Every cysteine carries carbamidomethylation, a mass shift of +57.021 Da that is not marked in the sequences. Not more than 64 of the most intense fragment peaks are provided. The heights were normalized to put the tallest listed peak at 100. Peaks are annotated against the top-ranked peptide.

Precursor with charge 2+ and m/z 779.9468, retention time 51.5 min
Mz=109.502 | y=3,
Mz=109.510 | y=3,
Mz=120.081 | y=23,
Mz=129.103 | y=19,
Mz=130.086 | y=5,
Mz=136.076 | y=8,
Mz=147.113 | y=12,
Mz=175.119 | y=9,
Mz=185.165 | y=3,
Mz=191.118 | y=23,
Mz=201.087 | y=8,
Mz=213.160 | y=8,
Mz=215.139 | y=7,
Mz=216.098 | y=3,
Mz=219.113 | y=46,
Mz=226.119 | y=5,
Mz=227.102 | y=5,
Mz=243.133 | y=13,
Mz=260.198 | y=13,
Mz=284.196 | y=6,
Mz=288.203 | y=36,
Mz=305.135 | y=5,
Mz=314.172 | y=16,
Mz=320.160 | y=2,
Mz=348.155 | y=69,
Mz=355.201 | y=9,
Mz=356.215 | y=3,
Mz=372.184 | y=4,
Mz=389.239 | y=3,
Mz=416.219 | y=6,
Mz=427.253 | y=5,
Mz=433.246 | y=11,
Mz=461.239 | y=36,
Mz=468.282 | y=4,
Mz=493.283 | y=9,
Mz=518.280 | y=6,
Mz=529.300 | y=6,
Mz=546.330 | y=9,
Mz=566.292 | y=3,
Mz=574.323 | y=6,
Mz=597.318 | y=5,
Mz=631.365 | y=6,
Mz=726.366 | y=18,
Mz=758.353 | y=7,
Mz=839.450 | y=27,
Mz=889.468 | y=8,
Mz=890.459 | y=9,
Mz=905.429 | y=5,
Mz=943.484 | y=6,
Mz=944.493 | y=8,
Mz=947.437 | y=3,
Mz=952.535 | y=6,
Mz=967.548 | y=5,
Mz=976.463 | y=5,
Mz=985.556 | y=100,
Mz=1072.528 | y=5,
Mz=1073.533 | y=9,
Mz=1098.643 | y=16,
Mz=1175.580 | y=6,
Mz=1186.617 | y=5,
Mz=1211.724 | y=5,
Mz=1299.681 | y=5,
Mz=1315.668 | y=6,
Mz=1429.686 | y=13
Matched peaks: 120.08 [imm F], 129.10 [y_1-H2O], 130.09 [y_1-NH3], 147.11 [y_1], 191.12 [a_2], 201.09 [int AE], 215.14 [int EL-CO], 219.11 [b_2], 227.10 [int PE], 243.13 [int EL], 260.20 [y_2], 314.17 [int AEL], 320.16 [a_3], 348.16 [b_3], 356.22 [int ELL], 389.24 [y_3], 427.25 [int AELL], 433.25 [a_4], 461.24 [b_4], 468.28 [int LPEK], 493.28 [y_8++], 518.28 [y_4], 546.33 [a_5], 574.32 [b_5], 631.37 [y_5], 726.37 [int PEKIEE], 967.55 [y_8-H2O], 985.56 [y_8], 1098.64 [y_9], 1211.72 [y_10], 1299.68 [b_11]
Interpretation: FAELLPEKIEEIK
ID confidence: good
PTMs: none
Elemental formula: C73H119N15O22
Mass error: +8.7 ppm
Matched intensity: 67%
Bond coverage: 9 of 12
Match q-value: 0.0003
Protein: Citrate synthase (BJF96_g5019, A0A2J8E507)
Position in protein: 43-55
Observed mass: 1557.879 Da

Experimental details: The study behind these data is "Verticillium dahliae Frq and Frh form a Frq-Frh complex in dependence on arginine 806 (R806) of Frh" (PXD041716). Sample species: Verticillium dahliae JR2. The sample: strain: JR2; material: mycelium; medium: simulated xylem medium (liquid); time: 2 days. Proteolytic enzyme: trypsin. Peptides were fragmented with HCD and the spectra were recorded on Q Exactive HF.